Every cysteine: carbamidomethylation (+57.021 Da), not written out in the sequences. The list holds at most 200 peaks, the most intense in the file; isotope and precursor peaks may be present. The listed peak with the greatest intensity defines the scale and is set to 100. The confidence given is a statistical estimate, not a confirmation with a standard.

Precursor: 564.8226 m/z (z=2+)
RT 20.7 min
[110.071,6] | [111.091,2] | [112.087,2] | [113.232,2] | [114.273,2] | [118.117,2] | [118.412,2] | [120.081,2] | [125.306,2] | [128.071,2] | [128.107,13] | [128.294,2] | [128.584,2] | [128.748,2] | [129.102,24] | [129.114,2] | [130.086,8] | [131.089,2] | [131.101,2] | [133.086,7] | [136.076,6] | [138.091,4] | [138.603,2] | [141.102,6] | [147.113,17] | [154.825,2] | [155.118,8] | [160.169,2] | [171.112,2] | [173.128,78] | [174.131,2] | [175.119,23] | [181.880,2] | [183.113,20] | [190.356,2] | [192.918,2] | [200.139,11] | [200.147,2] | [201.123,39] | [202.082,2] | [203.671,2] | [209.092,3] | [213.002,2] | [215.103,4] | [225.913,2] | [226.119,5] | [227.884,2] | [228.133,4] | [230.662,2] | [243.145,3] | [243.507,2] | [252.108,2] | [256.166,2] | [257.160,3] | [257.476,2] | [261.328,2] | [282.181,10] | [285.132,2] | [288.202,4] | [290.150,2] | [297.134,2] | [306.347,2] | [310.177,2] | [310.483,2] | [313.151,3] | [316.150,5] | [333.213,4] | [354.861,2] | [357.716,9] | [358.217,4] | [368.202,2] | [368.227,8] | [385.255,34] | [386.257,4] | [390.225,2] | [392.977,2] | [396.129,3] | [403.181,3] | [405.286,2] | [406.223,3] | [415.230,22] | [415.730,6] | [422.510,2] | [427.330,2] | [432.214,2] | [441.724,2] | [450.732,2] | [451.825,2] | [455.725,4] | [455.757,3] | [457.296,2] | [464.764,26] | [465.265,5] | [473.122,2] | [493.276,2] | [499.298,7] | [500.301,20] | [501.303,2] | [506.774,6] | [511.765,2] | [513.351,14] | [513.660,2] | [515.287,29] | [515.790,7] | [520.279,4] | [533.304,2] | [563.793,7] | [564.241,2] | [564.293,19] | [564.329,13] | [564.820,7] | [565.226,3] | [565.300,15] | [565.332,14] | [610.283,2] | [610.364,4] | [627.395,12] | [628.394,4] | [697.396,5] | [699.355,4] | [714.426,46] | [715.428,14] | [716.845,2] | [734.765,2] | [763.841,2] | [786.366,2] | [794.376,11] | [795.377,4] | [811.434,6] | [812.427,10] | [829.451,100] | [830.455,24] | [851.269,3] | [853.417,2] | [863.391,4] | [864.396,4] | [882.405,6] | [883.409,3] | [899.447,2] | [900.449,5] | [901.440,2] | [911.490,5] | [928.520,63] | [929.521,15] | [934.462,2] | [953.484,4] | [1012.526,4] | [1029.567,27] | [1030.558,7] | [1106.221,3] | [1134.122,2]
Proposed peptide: VTVDSNKPIR
How sure: 0.99
Not ruled out: nothing close
Theoretical neutral mass: 1127.6299 Da; Error: +0.7 ppm; Explained intensity: 63%; Bonds covered: 9 of 9; Source protein: STE20-like serine/threonine-protein kinase (SLK, Q9H2G2); Position in protein: 292-301; Measured neutral mass: 1127.631 Da; Residues the ladder does not order: none
Assigned peaks: y1 175.119 | y2 288.202 | y3 385.255 | y4 513.351 | y5 627.395 | y6 714.426 | y6^2 357.716 | y7 829.451 | y7^2 415.230 | y8 928.520 | y8^2 464.764 | y9 1029.567 | y9^2 515.287 | b2 201.123 | y3-NH3 368.227 | y5-NH3 610.364 | y6-NH3 697.396 | y7-H2O 811.434 | y7-NH3 812.427 | y7-H2O^2 406.223 | y8-NH3 911.490 | y8-H2O^2 455.757 | y9-NH3^2 506.774 | b2-H2O 183.113 | b3-H2O 282.181 | a2 173.128 | precursor^2 564.820 | internal SN 202.082 | internal VD 215.103 | internal NK 243.145 | internal TVD 316.150 | internal TVDS 403.181 | imm(R-NH3) 112.087 | imm(R) 129.114 | a2 iso1 174.131 | y6^2 iso1 358.217 | y3 iso1 386.257 | y7^2 iso1 415.730 | y8^2 iso1 465.265 | y9^2 iso1 515.790 | y5 iso1 628.394 | y6 iso1 715.428 | y7 iso1 830.455 | y8 iso1 929.521

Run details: Sample source (organism): Homo sapiens. Experimental condition: clinical group: histologically normal; time: adult; material: B cells; extract: basic reversed-phase peptide fractionation; method: basic reversed-phase fractionation, LTQ Orbitrap Elite; fraction: 20. The technique used to fragment the peptides was HCD.